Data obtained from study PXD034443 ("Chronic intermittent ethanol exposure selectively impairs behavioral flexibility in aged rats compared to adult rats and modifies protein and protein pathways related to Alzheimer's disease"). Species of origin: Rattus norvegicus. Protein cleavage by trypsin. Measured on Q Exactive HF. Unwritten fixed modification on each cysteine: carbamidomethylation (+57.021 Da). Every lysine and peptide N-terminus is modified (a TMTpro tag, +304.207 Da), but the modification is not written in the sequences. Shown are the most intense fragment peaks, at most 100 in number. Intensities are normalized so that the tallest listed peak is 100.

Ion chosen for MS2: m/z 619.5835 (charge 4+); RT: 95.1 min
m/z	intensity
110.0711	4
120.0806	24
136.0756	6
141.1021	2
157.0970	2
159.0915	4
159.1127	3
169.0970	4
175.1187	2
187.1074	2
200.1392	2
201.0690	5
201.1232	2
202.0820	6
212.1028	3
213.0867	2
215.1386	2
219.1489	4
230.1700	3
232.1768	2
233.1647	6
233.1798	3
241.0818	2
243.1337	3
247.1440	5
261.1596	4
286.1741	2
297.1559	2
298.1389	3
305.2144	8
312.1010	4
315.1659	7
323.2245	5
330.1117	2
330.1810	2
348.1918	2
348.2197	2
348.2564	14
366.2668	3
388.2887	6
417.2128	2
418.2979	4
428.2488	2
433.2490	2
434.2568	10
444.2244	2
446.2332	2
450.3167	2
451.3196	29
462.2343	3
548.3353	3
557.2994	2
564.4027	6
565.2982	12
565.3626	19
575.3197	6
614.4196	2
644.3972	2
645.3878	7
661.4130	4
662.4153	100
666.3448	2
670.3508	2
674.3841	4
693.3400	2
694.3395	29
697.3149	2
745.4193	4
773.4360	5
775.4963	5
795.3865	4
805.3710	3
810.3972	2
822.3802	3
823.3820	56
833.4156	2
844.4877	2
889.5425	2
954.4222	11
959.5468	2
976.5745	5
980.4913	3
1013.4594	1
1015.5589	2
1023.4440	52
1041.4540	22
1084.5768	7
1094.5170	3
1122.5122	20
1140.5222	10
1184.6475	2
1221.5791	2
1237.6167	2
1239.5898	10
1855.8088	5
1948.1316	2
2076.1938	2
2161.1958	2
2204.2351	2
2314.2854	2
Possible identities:
* EMEEMSVVFISNLPNK [confident]
PTMs: only the fixed ones; Precursor error: +0.1 ppm; Share of listed intensity explained: 74%; Cleavages seen: 14 of 15; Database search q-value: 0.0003; Neutral mass: 2474.305 Da; Order taken from the database: F9-I10
Peaks accounted for:
- immonium F, 120.0806
- SV-CO internal, 159.1127
- SV-H2O internal, 169.0970
- SV internal, 187.1074
- IS internal, 201.1232
- SN internal, 202.0820
- PN internal, 212.1028
- VF-CO internal, 219.1489
- FI-CO internal, 233.1647
- VF internal, 247.1440
- FI internal, 261.1596
- SVV internal, 286.1741
- ISN-H2O internal, 297.1559
- tag ion, 305.2144
- ISN internal, 315.1659
- FIS-H2O internal, 330.1810
- FIS internal, 348.1918
- ISNL internal, 428.2488
- b1, 434.2568
- y1, 451.3196
- FISN internal, 462.2343
- y2-NH3, 548.3353
- b2, 565.2982
- y2, 565.3626
- y3-NH3, 645.3878
- y3, 662.4153
- a3, 666.3448
- b3, 694.3395
- y4, 775.4963
- a4, 795.3865
- b4-H2O, 805.3710
- b4, 823.3820
- y5, 889.5425
- b5, 954.4222
- y6-NH3, 959.5468
- y6, 976.5745
- a6, 1013.4594
- b6-H2O, 1023.4440
- b6, 1041.4540
- b7-H2O, 1122.5122
- b7, 1140.5222
- b8-H2O, 1221.5791
- b8, 1239.5898